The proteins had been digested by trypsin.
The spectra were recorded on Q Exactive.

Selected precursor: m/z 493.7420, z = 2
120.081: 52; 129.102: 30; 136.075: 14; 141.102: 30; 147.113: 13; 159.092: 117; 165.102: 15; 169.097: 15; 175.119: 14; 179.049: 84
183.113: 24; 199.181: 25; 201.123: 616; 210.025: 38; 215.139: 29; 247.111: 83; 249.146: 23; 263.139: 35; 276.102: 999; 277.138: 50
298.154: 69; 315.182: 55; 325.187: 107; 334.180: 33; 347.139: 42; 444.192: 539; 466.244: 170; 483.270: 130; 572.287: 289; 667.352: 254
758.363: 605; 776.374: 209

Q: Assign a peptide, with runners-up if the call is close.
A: DIWKPAPC[+57.0215]
Confidence: 99%

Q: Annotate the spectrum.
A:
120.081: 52 unknown; 129.102: 30 unknown; 136.075: 14 unknown; 141.102: 30 internal PA-28; 147.113: 13 unknown; 159.092: 117 imm(W); 165.102: 15 unknown; 169.097: 15 internal PA; 175.119: 14 unknown; 179.049: 84 y1
183.113: 24 unknown; 199.181: 25 unknown; 201.123: 616 a2; 210.025: 38 unknown; 215.139: 29 unknown; 247.111: 83 unknown; 249.146: 23 unknown; 263.139: 35 unknown; 276.102: 999 y2; 277.138: 50 unknown
298.154: 69 unknown; 315.182: 55 internal WK; 325.187: 107 unknown; 334.180: 33 unknown; 347.139: 42 y3; 444.192: 539 y4; 466.244: 170 unknown; 483.270: 130 internal WKPA; 572.287: 289 y5; 667.352: 254 unknown
758.363: 605 y6; 776.374: 209 unknown

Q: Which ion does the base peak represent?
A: The peak at m/z 276.102 is y2: the last 2 residues (PC), charge 1+.